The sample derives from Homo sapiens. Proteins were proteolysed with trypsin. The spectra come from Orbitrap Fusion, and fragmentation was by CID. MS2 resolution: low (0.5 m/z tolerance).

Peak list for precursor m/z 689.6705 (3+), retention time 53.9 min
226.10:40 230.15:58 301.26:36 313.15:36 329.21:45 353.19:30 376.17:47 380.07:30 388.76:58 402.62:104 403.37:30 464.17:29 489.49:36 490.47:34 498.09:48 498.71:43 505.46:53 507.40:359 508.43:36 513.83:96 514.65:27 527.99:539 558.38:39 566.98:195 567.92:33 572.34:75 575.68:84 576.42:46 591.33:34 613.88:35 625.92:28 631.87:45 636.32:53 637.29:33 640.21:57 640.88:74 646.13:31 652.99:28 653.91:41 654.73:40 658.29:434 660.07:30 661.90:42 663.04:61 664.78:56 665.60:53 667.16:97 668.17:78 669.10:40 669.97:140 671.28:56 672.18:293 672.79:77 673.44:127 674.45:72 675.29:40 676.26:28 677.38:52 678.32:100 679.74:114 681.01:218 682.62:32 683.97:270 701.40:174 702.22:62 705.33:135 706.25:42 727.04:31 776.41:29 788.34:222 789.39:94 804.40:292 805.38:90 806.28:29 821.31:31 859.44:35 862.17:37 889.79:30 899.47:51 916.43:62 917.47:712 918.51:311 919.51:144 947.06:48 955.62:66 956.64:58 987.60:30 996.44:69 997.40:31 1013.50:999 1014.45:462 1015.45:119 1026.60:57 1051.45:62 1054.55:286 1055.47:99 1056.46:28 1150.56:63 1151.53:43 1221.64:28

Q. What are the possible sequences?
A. [TMT6plex]-NSC[Carbamidomethyl]NVLHPQSPNNSNR
Conf.: secure
Other possibilities: none found

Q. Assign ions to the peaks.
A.
376.17 y3
507.40 y9 2+
527.99 b7 2+
566.98 y10-H2O 2+
575.68 y10 2+ or y15 3+
591.33 b3
701.40 y6
702.22 y6 M+1
705.33 b4
706.25 b4 M+1
788.34 y7
804.40 b5
805.38 b5 M+1
916.43 y8
917.47 b6
918.51 b6 M+1
1013.50 y9
1014.45 y9 M+1
1054.55 b7
1055.47 b7 M+1
1150.56 y10

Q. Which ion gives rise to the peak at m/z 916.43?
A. Identity of m/z 916.43: y8 - the last 8 residues (QSPNNSNR), charge 1+.

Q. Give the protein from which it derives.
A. Probable helicase senataxin (SETX, Q7Z333), residues 1654 to 1669.